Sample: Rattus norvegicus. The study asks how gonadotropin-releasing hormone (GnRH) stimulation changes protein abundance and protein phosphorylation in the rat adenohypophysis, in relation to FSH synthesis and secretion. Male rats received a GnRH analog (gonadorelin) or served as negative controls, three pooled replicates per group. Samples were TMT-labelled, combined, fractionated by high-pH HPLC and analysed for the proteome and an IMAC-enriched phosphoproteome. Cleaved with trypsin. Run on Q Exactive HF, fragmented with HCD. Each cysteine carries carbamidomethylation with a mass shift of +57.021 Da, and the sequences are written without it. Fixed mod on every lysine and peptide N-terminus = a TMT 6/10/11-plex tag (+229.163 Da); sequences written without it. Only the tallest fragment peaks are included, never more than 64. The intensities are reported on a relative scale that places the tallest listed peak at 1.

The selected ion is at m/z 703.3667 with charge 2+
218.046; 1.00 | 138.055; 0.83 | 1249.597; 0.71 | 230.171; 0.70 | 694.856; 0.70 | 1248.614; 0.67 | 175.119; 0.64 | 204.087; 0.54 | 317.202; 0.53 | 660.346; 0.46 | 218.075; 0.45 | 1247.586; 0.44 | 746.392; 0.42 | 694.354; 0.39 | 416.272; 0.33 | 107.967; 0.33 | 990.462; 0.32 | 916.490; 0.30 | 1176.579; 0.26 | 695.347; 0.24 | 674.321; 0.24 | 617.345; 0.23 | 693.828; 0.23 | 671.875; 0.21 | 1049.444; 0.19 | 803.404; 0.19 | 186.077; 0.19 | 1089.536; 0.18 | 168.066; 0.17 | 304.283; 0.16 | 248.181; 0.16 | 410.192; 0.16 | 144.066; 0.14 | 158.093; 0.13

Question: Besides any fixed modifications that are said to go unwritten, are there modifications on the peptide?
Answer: No, there is none to report.

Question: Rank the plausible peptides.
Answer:
  SVSNEGLNNSR (secure)

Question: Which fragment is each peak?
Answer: y1 175.119, y6 660.346, y9 990.462, y10 1089.536, b1 317.202, b2 416.272, b4 617.345, b5 746.392, b6 803.404, b7 916.490, y1-NH3 158.093, precursor-H2O 2+ 694.354, precursor-NH3 2+ 694.856, tag ion 230.171